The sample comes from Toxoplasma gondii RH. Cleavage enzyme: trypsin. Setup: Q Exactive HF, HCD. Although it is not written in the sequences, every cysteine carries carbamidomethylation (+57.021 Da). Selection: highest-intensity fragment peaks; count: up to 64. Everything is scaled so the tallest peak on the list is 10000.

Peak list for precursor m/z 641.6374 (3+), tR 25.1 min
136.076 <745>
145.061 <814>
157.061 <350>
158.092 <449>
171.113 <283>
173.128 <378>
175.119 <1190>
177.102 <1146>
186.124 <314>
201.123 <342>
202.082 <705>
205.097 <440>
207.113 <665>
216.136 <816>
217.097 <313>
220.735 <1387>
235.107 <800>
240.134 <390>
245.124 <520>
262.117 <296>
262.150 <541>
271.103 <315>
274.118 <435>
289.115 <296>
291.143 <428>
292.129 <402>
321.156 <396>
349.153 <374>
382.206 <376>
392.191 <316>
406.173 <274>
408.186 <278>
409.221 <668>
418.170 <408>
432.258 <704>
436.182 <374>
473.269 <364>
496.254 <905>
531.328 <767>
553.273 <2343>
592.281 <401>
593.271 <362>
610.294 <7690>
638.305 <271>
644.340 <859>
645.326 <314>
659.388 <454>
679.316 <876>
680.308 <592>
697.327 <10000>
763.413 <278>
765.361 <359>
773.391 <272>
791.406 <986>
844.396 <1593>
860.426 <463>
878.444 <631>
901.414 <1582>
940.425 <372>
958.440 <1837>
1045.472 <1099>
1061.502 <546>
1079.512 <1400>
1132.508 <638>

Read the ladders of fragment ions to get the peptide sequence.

The precursor ion at m/z 641.6374 carries charge 3+, so its neutral mass is 1921.890 Da.

Reading from the C-terminal end, the y series starts at water plus a proton (19.018):
y1 175.119: +156.101 = R
y2 262.150: +87.031 = S
y3 409.221: +147.071 = F
y4 496.254: +87.033 = S
y5 553.273: +57.019 = G
y6 610.294: +57.021 = G
y7 697.327: +87.033 = S
y8 844.396: +147.069 = F
y9 901.414: +57.018 = G
y10 958.440: +57.026 = G
y11 1045.472: +87.032 = S
y12 1132.508: +87.036 = S
From the last y ion to the whole peptide (MH+): 790.39 = a gap, left open

Beginning at a proton (1.007), read the b ions from the N-terminus:
b2 216.136: +215.129 = a gap that may be K + S (this step gives no order)
b 473.269: +257.133 = a gap that may be A + W, or E + K, or R + T (this step gives no order)
b 644.340: +171.071 = a gap that may be G + N (this step gives no order)
b 791.406: +147.066 = F
b 878.444: +87.038 = S
b 1079.512: +201.068 = a gap that may be N + S (this step gives no order)

Putting the steps together: [215.129][257.133][171.071]FSSGGFSGGSFSR. This is not a full sequence.

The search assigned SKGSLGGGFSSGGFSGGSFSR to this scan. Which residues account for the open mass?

SK accounts for the 215.129 gap (calc. 215.127).
GSL accounts for the 257.133 gap (calc. 257.138).
GGG accounts for the 171.071 gap (calc. 171.064).
Total: 1921.892 Da calculated, 1921.890 Da from the precursor.

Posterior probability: 0.99
Ions assigned:
145.061  internal-GS
158.092  y1-17
171.113  internal-LG
173.128  internal-SL-28
175.119  y1
177.102  internal-GF-28
186.124  internal-KG
201.123  internal-SL
202.082  internal-SGG
205.097  internal-GF
207.113  internal-FS-28
216.136  b2
217.097  internal-FS-18
235.107  internal-FS
245.124  y2-17
262.117  internal-GGF
262.150  y2
274.118  internal-GFS-18
289.115  internal-SSGG
292.129  internal-GFS
349.153  internal-GGFS
392.191  y3-17
409.221  y3
473.269  b5
496.254  y4
553.273  y5
592.281  y6-18
593.271  y6-17
610.294  y6
644.340  b8
679.316  y7-18
680.308  y7-17
697.327  y7
763.413  a9
773.391  b9-18
791.406  b9
844.396  y8
860.426  b10-18
878.444  b10
901.414  y9
940.425  y10-18
958.440  y10
1045.472  y11
1061.502  b13-18
1079.512  b13
1132.508  y12